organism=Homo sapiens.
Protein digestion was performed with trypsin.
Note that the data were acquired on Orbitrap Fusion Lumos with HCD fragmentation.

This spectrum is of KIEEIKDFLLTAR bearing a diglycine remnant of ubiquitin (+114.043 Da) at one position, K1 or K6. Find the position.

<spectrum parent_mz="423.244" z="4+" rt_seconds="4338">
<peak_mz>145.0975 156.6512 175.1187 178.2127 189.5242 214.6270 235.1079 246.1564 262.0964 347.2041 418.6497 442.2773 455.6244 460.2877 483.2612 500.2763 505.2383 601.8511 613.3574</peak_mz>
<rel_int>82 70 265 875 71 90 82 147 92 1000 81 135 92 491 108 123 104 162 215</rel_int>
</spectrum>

It sits on K6: KIEEIK[GG]DFLLTAR. What is seen for b4 at 500.2763 and b5 at 613.3574 fits K6 and does not fit K1.

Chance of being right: 95%
Fragment matches: y1 at 175.1187 | y2 at 246.1564 | y3 at 347.2041 | y4-18 at 442.2773 | y4 at 460.2877 | b4 at 500.2763 | internal K[GG]DF at 505.2383 | b5 at 613.3574